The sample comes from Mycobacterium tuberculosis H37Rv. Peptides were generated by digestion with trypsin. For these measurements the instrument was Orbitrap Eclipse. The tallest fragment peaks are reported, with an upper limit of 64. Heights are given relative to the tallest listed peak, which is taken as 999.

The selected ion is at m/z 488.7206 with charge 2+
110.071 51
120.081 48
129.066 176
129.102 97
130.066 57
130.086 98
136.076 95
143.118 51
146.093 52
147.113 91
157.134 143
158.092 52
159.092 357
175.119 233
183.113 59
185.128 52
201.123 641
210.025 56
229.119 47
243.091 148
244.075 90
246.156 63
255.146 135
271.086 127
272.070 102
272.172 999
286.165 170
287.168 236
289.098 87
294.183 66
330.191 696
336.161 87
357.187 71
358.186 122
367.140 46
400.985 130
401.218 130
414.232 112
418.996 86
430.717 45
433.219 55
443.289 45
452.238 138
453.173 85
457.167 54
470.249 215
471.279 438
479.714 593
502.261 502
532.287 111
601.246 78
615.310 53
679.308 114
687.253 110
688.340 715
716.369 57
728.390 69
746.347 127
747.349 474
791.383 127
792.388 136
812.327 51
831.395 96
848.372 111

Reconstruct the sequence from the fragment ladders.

With m/z 488.7206 and charge 2+, the precursor has a neutral mass of 975.427 Da.

y ions in order from the C-terminus, measured from water plus a proton (19.018):
y1 175.119: +156.101 = R
y2 272.172: +97.053 = P
y3 401.218: +129.046 = E
y4 502.261: +101.043 = T
y5 688.340: +186.079 = W
y6 848.372: +160.032 = C(+57.02)
The last y ion falls 128.06 short of MH+, which corresponds to Q

The peptide assignment is QC[Carbamidomethyl]WTEPR, for which the calculated mass is 975.423 Da.

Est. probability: 99%
Peak assignments:
175.119,y_1
272.172,y_2
401.218,y_3
502.261,y_4
688.340,y_5
848.372,y_6
289.098,b_2
158.092,y_1-17
255.146,y_2-17
336.161,y_5-17(2+)
271.086,b_2-18
272.070,b_2-17
457.167,b_3-18
687.253,b_5-18
479.714,p-18(2+)
159.092,imm W
Probable second peptide in the scan: RFEVPSDK (2+), giving y_1 147.113, b_3 433.219, b_4 532.287, b_6 716.369, b_7 831.395